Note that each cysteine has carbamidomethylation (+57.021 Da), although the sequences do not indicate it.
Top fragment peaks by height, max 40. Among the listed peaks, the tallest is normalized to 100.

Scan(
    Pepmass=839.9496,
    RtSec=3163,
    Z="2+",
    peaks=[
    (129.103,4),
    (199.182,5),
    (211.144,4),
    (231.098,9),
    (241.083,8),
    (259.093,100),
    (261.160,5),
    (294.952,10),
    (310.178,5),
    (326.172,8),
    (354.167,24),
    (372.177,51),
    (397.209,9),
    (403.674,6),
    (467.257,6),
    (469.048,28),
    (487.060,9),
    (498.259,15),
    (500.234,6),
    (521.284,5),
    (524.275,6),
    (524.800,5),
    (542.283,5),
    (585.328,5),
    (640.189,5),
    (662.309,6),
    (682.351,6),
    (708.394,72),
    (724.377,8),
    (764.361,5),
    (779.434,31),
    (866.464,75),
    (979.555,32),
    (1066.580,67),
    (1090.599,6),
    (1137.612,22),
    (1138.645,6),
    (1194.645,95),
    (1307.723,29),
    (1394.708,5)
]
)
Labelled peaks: 129.103 = y1-H2O+ | 211.144 = internal PL | 231.098 = a2+ | 241.083 = b2-H2O+ | 259.093 = b2+ | 310.178 = y2+ | 354.167 = b3-H2O+ | 372.177 = b3+ | 397.209 = y3+ | 498.259 = y4+ | 524.275 = b5-H2O+ | 542.283 = b5+ | 708.394 = y6+ | 779.434 = y7+ | 866.464 = y8+ | 979.555 = y9+ | 1066.580 = y10+ | 1137.612 = y11+ | 1194.645 = y12+ | 1307.723 = y13+
Candidate sequences: {"EEILGASLSAPLTSYK": "99%"}
Mods: none
Formula: C75H123N17O26
Monoisotopic mass: 1677.8825 Da
Error: +1.3 ppm
Intensity explained: 82%
Cleavages seen: 12 of 15
Protein match: Leucine--tRNA ligase, cytoplasmic (LARS1, Q9P2J5)
Residues: 355-370
Protein's organism: Homo sapiens

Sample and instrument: Species sampled: Homo sapiens. Tandem mass spectra were obtained by HCD.